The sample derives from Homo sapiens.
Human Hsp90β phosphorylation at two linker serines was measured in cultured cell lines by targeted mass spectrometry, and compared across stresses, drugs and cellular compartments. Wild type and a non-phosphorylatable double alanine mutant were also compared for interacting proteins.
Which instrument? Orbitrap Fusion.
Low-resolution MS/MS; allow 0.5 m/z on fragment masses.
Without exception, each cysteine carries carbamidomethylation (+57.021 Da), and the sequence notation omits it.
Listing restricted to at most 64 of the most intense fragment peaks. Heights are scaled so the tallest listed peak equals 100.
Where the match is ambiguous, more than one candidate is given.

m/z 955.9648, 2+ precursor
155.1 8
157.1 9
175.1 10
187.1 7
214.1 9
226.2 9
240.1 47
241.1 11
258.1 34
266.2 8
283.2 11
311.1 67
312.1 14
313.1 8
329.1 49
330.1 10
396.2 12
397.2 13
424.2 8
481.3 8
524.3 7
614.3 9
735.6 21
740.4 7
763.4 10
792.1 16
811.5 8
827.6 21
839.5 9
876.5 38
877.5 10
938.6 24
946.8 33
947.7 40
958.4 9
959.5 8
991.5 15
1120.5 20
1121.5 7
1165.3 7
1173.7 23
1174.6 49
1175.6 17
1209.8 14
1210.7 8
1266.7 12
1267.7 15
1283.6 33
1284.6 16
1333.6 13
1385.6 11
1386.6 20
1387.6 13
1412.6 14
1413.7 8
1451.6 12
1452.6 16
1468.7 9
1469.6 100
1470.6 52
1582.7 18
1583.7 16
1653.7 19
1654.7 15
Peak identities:
| m/z | ion |
|---|---|
| 155.1 | y1 |
| 283.2 | y2 |
| 397.2 | y3 |
| 763.4 | y6 |
| 876.5 | y7 |
| 991.5 | y8 |
| 1120.5 | y9 |
| 1283.6 | y10 |
| 1412.6 | y11 |
| 1469.6 | y12 |
| 735.6 | y12++ |
| 1582.7 | y13 |
| 792.1 | y13++ |
| 1653.7 | y14 |
| 827.6 | y14++ |
| 258.1 | b2 |
| 329.1 | b3 |
| 1385.6 | b12 |
| 266.2 | y2-NH3 |
| 1451.6 | y12-H2O |
| 1452.6 | y12-NH3 |
| 240.1 | b2-H2O |
| 311.1 | b3-H2O |
| 424.2 | b4-H2O |
| 481.3 | b5-H2O |
| 946.8 | prec-H2O++ |
| 877.5 | y7 iso1 |
| 1121.5 | y9 iso1 |
| 1284.6 | y10 iso1 |
| 1413.7 | y11 iso1 |
| 1470.6 | y12 iso1 |
| 1583.7 | y13 iso1 |
| 1654.7 | y14 iso1 |
Ranked matches:
  EQAIGEYEDLR(+10)AENQK(+8) (0.99)
Precursor error: +0.7 ppm; Bonds covered: 13 of 15; From protein: Shootin-1 (SHTN1, A0MZ66); Position in protein: 18-33; Species: Homo sapiens; Order not shown by the fragments: E1-Q2, R11-A12